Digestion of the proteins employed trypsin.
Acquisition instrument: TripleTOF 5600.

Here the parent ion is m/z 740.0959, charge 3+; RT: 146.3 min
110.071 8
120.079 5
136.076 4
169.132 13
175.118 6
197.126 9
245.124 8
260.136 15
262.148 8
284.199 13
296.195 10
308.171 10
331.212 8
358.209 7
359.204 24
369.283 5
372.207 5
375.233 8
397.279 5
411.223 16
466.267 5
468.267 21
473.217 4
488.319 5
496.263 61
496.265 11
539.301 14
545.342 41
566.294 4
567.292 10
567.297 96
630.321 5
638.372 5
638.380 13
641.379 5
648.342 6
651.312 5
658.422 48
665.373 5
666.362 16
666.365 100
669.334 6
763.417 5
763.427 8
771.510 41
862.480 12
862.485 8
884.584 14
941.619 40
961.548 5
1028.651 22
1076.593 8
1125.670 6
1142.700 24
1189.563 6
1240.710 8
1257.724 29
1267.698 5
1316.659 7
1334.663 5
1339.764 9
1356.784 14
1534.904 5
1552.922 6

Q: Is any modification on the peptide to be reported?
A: Yes. Modification entry: an iTRAQ 4-plex tag on the N-terminus.

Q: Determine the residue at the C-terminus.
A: R, that is, arginine.

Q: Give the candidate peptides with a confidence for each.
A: [+144.1021]-DVHAVPVVDNSGLLLGIISR (confident)

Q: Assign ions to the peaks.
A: y(1) (175.118); y(2) (262.148); y(3) (375.233); y(4) (488.319); y(5) (545.342); y(6) (658.422); y(7) (771.510); y(8) (884.584); y(9) (941.619); y(10) (1028.651); y(11) (1142.700); y(12) (1257.724); y(13) (1356.784); y(15) (1552.922); b(1) (260.136); b(2) (359.204); b(3) (496.263); b(4) (567.297); b(5) (666.365); b(6) (763.417); b(7) (862.485); b(8) (961.548); b(9) (1076.593); b(12) (1334.663); y(2)-NH3 (245.124); y(3)-NH3 (358.209); y(11)-NH3 (1125.670); y(12)-NH3 (1240.710); y(13)-NH3 (1339.764); y(15)-H2O (1534.904); b(11)-H2O++ (630.321); b(12)-H2O (1316.659); a(2) (331.212); a(3) (468.267); a(4) (539.301); a(5) (638.372); int(GLL) (284.199); int(VPV) (296.195); int(VHA) (308.171); int(GLLL) (397.279); int(PVVD) (411.223); Imm-H (110.071)

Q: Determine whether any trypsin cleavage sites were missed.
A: No.